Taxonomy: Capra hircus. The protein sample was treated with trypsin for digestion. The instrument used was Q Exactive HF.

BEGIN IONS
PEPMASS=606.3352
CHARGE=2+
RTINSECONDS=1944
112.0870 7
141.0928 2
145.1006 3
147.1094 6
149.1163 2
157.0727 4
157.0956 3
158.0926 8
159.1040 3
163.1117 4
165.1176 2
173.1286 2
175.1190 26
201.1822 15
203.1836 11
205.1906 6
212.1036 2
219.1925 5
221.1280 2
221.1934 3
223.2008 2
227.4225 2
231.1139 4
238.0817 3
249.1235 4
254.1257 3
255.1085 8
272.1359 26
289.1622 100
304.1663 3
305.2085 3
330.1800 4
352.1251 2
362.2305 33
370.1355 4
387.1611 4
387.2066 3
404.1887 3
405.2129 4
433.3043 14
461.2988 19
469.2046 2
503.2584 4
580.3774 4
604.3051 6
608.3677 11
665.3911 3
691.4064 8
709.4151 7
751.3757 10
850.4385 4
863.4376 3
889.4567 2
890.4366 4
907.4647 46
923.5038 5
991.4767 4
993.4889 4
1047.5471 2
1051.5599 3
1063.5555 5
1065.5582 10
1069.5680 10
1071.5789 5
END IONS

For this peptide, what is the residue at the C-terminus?
R = arginine.

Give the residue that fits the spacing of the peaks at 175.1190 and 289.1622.
The observed gap, 114.0432, agrees with the residue mass of asparagine (N), 114.0429.

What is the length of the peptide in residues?
It has 8 residues.

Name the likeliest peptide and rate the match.
(+304.21)-GVFTVN(+0.98)NR (confident, 99%)

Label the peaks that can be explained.
289.1622 y2; 362.2305 b1; 272.1359 y2-NH3; 175.1190 y1; 461.2988 b2; 433.3043 a2; 608.3677 b3; 751.3757 y6; 158.0926 y1-NH3; 691.4064 b4-H2O; 112.0870 imm R-NH3; 709.4151 b4; 604.3051 y5; 923.5038 b6; 249.1235 internal FT; 850.4385 y7; 387.1611 y3-NH3; 580.3774 a3; 231.1139 internal FT-H2O; 503.2584 y4; 404.1887 y3; 221.1280 internal FT-CO

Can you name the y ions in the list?
y1, y2, y3, y4, y5, y6 and y7.

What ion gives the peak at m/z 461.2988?
That's b2 at m/z 461.2988, in other words the first 2 residues (GV), charge 1+.

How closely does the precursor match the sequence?
The calculated m/z comes out at 606.3379, for an error of -4.5 ppm.